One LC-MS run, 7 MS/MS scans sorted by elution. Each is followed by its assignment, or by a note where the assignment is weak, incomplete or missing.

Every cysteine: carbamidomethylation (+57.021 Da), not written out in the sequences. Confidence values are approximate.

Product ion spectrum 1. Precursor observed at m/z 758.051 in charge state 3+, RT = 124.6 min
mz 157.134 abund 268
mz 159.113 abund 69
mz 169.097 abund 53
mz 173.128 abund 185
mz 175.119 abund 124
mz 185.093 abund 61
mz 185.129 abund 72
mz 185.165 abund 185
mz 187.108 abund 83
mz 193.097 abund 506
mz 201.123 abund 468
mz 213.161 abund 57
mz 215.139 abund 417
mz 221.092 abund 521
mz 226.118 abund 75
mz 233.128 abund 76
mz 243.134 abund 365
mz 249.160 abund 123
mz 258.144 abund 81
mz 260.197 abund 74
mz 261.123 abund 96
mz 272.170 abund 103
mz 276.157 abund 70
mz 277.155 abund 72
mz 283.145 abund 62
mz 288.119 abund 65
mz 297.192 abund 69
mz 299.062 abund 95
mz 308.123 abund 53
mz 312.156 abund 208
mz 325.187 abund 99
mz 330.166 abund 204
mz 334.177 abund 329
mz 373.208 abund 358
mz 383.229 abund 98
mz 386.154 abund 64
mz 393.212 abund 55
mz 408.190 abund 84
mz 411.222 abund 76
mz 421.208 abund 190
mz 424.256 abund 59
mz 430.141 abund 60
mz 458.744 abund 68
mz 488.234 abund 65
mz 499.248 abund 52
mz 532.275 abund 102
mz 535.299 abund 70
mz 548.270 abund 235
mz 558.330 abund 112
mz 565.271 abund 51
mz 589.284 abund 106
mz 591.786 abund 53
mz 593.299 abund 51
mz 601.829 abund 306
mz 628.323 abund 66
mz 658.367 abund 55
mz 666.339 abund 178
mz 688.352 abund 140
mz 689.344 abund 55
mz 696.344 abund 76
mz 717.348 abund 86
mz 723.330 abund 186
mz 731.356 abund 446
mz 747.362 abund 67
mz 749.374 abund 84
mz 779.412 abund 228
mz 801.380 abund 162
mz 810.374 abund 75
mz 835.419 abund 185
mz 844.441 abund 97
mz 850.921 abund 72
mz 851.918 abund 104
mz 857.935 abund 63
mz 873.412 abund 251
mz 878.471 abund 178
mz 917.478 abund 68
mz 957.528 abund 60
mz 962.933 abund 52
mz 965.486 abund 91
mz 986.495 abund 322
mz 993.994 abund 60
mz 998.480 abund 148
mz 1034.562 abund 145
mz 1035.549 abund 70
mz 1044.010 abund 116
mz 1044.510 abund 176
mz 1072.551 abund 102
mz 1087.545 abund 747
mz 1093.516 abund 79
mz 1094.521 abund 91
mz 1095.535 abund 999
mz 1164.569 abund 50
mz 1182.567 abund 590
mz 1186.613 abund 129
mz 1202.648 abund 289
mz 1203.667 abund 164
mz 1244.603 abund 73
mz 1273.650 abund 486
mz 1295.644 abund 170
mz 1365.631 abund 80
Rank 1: AITGEVVHVDNGYHIMGVFGR as its M+1 isotope
Probability correct: 90%
Not ruled out: -
Peak annotations:
175.12: y1
535.30: y5
666.34: y6
458.74: y8²⁺
1365.63: y12
801.38: y14²⁺
850.92: y15²⁺
1044.01: y19²⁺
696.34: y19³⁺
185.13: b2
325.19: b4-H2O
157.13: a2
1044.51: y19²⁺ 13C

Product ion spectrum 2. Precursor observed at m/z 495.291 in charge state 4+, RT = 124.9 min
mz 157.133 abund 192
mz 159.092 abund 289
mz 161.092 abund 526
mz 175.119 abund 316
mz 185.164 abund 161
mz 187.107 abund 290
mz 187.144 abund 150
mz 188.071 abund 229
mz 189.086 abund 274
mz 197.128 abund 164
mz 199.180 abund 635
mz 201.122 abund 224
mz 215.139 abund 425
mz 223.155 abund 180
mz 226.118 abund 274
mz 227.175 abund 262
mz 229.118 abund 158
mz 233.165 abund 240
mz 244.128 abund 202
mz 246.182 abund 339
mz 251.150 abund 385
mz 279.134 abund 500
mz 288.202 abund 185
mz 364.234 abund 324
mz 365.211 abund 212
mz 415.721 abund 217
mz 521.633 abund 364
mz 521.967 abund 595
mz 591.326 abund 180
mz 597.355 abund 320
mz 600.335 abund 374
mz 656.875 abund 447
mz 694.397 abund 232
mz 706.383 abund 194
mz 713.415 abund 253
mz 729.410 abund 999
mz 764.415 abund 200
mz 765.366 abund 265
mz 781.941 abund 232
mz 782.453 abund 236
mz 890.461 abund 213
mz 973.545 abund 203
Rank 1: STLLHLIGGLDKPSEGIVK as its M+1 isotope
Probability correct: 90%
Not ruled out: -
Peak annotations:
246.18: y2
729.41: y7
365.21: y7²⁺
600.34: y12²⁺
656.88: y13²⁺
713.42: y14²⁺
781.94: y15²⁺
521.63: y15³⁺
189.09: b2
591.33: y12-H2O²⁺
161.09: a2
364.23: int(LLH)
521.97: y15³⁺ 13C

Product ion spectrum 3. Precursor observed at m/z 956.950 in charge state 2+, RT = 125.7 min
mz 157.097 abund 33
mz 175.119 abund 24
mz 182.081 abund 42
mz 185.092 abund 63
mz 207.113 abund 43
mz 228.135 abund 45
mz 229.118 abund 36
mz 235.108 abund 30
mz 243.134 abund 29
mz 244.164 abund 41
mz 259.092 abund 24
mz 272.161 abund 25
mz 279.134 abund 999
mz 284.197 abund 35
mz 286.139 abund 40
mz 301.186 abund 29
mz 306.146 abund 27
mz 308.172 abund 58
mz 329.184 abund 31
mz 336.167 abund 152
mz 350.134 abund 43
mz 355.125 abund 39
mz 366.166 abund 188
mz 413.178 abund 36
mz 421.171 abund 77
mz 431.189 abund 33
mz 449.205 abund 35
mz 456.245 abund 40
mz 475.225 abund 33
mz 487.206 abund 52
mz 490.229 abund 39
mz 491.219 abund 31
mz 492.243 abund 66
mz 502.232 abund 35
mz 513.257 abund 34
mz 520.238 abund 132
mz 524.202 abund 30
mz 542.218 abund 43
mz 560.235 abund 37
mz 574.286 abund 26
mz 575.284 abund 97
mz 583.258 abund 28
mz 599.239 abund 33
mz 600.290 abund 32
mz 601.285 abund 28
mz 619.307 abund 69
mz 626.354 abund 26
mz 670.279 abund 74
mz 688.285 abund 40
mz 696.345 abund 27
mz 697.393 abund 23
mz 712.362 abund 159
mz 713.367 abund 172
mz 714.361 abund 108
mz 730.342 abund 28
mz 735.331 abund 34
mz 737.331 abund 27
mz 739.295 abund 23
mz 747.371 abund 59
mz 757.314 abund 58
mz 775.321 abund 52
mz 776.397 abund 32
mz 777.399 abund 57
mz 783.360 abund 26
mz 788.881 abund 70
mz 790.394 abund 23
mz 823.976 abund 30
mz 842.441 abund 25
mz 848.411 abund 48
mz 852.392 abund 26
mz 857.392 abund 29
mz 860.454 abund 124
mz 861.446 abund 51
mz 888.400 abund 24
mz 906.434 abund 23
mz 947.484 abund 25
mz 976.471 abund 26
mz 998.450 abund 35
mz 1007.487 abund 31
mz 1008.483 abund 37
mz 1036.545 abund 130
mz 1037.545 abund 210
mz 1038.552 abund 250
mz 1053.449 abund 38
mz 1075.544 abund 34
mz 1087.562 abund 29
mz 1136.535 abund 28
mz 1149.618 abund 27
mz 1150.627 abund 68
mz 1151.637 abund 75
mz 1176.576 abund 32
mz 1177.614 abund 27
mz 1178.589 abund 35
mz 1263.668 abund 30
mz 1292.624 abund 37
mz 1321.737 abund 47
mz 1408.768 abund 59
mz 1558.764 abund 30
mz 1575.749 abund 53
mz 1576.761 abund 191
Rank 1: AYADVVQISGAEGGTGASPY
Probability correct: 99%
Not ruled out: -
Peak annotations:
182.08: y1
279.13: y2
366.17: y3
1053.45: y12
235.11: b2
306.15: b3
421.17: b4
520.24: b5
619.31: b6
747.37: b7
860.45: b8
947.48: b9
1075.54: b11
502.23: b5-H2O
730.34: b7-NH3
842.44: b8-H2O
207.11: a2
492.24: a5
286.14: int(ADV)
329.18: int(QIS)
350.13: int(YAD)
449.21: int(YADV)

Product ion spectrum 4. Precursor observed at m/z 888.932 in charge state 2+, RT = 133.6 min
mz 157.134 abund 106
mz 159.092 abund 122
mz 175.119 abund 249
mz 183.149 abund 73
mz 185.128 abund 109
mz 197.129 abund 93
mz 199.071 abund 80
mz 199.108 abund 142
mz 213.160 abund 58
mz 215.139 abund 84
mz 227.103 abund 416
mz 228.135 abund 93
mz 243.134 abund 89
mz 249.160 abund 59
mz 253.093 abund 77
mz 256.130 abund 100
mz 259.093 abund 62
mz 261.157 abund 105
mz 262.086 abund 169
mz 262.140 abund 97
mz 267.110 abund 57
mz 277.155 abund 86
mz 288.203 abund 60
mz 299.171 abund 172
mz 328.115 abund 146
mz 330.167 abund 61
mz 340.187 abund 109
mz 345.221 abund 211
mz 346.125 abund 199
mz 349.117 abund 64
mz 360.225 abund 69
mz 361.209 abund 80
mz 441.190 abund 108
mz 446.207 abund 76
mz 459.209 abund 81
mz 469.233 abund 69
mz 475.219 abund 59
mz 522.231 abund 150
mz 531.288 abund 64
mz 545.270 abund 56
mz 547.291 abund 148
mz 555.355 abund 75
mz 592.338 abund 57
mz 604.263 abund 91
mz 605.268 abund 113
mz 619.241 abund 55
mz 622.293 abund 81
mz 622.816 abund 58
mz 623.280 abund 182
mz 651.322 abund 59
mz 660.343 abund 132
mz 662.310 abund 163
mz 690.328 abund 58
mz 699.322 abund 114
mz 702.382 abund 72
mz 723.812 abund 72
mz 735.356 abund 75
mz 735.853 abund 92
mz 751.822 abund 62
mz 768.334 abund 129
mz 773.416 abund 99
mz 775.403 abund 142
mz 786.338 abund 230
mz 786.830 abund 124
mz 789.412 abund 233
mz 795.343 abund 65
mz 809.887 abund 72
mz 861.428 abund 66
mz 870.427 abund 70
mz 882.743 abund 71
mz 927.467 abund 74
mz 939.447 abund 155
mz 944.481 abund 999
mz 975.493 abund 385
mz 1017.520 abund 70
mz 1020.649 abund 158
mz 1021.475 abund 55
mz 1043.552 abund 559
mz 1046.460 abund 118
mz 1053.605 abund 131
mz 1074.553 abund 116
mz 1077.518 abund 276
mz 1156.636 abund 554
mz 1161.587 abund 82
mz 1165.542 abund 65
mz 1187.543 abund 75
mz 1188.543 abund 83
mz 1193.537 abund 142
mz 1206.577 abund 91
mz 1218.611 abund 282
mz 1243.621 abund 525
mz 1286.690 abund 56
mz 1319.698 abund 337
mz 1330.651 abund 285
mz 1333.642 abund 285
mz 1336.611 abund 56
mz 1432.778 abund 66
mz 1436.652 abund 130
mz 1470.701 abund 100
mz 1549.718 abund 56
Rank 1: ALNM[Oxidation]SPEEIIDWVDK as its M+1 isotope
Probability correct: 99%
Not ruled out: -
Peak annotations:
262.14: y2
361.21: y3
547.29: y4
662.31: y5
775.40: y6
1017.52: y8
1243.62: y10
1330.65: y11
185.13: b2
299.17: b3
446.21: b4
157.13: a2
159.09: W immonium

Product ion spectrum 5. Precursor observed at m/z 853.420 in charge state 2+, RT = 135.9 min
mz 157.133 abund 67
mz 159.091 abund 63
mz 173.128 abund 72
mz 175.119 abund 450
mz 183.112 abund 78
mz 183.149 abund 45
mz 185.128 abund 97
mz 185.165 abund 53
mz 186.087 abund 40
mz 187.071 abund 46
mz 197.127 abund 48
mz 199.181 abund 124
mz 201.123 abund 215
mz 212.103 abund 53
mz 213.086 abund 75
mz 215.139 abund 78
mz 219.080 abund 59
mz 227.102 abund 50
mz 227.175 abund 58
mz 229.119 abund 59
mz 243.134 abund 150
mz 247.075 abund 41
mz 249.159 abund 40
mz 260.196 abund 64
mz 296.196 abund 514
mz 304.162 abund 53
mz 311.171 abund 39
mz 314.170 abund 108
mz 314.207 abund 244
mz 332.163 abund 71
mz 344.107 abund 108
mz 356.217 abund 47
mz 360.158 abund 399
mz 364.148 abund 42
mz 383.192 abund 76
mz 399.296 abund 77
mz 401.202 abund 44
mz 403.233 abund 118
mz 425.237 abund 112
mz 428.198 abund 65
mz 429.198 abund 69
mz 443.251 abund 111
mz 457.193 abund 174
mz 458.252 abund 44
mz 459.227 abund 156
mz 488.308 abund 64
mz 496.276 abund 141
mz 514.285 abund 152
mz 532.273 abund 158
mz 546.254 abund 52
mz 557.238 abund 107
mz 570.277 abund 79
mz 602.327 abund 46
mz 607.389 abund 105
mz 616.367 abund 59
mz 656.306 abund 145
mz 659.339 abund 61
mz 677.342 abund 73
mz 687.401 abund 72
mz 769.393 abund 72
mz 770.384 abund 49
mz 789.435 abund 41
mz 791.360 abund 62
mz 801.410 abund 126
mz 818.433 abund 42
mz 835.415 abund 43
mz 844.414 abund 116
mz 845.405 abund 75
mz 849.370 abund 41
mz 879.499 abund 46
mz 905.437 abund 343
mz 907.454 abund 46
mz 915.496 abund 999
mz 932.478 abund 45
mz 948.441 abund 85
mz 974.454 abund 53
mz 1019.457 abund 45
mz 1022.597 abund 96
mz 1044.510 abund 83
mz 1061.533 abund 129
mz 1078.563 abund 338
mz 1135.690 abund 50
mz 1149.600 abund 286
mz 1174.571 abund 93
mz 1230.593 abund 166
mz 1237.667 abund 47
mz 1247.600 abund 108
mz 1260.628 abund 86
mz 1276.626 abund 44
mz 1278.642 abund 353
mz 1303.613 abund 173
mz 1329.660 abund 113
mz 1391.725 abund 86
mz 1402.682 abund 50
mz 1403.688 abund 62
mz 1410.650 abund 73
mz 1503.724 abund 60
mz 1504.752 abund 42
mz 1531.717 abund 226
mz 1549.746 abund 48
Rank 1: [Formyl]-SMIVWRPFEEVER
Probability correct: 80%
Not ruled out: -
Peak annotations:
175.12: y1
304.16: y2
403.23: y3
532.27: y4
905.44: y7
1061.53: y8
247.08: b2
360.16: b3
459.23: b4
801.41: b6
1174.57: b9
1303.61: b10
1402.68: b11
1531.72: b12
791.36: y6-NH3
1044.51: y8-NH3
1230.59: y9-NH3
1329.66: y10-NH3
219.08: a2
332.16: a3
1503.72: a12
844.41: prec-H2O²⁺
159.09: W immonium
1403.69: b11 13C

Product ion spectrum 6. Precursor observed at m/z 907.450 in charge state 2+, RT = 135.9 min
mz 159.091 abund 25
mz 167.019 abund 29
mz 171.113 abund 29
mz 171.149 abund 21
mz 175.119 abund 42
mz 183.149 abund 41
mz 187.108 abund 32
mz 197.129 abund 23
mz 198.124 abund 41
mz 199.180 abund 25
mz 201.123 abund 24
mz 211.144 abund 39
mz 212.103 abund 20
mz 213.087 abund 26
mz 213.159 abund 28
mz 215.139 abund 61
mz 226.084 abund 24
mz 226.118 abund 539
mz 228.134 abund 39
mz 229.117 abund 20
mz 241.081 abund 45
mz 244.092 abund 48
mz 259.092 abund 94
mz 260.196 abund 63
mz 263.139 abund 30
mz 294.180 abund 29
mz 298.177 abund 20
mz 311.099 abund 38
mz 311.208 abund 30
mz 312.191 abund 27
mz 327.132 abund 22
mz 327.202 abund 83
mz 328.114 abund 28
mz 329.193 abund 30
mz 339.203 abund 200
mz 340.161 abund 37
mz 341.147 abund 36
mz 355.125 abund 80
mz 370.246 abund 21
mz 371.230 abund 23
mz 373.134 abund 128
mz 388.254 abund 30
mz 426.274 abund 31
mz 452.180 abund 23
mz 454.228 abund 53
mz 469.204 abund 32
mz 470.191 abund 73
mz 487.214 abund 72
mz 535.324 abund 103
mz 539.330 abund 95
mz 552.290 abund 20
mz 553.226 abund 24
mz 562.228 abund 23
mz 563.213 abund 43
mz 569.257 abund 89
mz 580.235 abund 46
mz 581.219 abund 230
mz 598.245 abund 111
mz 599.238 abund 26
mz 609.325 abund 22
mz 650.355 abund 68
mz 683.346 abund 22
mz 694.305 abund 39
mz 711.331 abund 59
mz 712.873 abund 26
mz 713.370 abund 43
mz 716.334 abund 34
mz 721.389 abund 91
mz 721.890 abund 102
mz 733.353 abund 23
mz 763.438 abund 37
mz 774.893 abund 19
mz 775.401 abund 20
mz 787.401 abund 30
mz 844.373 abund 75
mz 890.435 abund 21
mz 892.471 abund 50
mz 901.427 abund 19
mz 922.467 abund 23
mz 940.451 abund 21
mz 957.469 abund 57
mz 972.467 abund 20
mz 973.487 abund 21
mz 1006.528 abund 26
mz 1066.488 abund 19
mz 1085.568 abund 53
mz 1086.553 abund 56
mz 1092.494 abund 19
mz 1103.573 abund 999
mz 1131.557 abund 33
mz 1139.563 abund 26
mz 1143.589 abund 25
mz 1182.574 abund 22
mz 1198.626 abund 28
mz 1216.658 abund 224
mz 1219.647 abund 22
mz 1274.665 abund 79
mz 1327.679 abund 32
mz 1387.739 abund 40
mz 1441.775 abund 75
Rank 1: [Formyl]-TENPQLPNELDFQLK
Probability correct: 85%
Not ruled out: -
Peak annotations:
260.20: y2
388.25: y3
535.32: y4
650.36: y5
763.44: y6
892.47: y7
1006.53: y8
1103.57: y9
552.29: y9²⁺
1216.66: y10
1441.78: y12
721.39: y12²⁺
259.09: b2
373.13: b3
470.19: b4
598.25: b5
711.33: b6
370.25: y3-H2O
371.23: y3-NH3
1085.57: y9-H2O
1086.55: y9-NH3
1198.63: y10-H2O
1327.68: y11-NH3
712.87: y12-NH3²⁺
241.08: b2-H2O
355.13: b3-H2O
452.18: b4-H2O
580.24: b5-H2O
581.22: b5-NH3
694.31: b6-NH3
183.15: int(LP-CO)
198.12: int(PQ-CO)
201.12: int(LD-CO)
211.14: int(LP)
212.10: int(NP)
226.08: int(EN-H2O)
226.12: int(PQ)
229.12: int(LD)
244.09: int(EN)
339.20: int(PQL)
340.16: int(NPQ)
341.15: int(ENP)
454.23: int(LPNE)
469.20: int(ENPQ)
569.26: int(PNELD)
713.37: y12-NH3²⁺ 13C
721.89: y12²⁺ 13C

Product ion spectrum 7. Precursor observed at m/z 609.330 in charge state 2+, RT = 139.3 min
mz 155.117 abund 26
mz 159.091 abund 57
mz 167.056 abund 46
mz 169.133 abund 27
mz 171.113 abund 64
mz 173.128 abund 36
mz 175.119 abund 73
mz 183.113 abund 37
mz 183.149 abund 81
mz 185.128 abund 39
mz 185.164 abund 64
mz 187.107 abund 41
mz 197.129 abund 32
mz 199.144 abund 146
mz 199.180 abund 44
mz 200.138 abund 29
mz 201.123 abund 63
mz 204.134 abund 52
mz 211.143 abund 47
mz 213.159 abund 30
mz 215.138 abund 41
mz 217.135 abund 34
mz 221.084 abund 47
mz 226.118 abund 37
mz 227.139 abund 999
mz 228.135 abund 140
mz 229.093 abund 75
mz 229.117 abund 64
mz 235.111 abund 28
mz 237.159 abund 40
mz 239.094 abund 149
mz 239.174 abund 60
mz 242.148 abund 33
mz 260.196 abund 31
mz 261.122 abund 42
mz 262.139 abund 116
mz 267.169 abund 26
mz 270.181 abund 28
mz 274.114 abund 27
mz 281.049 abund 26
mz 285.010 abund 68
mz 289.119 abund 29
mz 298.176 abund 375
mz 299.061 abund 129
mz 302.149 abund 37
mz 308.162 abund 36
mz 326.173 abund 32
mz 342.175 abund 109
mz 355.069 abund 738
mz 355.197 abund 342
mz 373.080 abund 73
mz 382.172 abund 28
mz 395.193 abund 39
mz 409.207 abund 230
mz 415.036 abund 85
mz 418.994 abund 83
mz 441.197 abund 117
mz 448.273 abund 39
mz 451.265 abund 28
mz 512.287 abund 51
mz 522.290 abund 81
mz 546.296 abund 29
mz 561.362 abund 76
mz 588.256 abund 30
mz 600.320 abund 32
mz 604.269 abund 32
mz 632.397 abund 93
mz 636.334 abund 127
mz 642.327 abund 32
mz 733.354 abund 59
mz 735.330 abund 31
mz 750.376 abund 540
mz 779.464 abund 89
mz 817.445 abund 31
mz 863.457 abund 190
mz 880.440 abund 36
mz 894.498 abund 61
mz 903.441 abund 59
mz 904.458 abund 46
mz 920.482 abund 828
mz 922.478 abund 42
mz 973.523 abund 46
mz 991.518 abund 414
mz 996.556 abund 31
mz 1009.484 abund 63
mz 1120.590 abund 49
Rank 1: [Formyl]-VVAGINNLFDK
Probability correct: 85%
Not ruled out: -
Peak annotations:
262.14: y2
409.21: y3
522.29: y4
636.33: y5
750.38: y6
863.46: y7
920.48: y8
991.52: y9
227.14: b2
298.18: b3
355.20: b4
733.35: y6-NH3
199.14: a2
270.18: a3
600.32: prec-H2O²⁺
171.11: int(VA)
200.14: int(IN-CO)
228.14: int(IN)
229.09: int(NN)
242.15: int(AGI)
342.18: int(INN)

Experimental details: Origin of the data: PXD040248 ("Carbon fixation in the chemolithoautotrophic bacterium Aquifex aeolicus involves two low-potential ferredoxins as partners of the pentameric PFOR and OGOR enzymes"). The sample was sourced from Aquifex aeolicus. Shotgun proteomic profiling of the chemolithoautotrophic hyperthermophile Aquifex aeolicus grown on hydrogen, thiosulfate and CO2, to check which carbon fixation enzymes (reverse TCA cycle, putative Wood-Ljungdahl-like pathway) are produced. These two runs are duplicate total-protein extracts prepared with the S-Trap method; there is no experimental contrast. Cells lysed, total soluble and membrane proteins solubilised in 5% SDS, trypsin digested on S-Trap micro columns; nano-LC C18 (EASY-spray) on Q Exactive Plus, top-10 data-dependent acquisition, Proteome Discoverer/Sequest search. Recorded for this sample: strain: VF5; material: cells; medium: SME mineral medium with thiosulfate under H2/CO2; time: late exponential phase; extract: total protein extract (5% SDS), S-Trap digestion. The protease used was trypsin. The spectra were recorded with HCD fragmentation.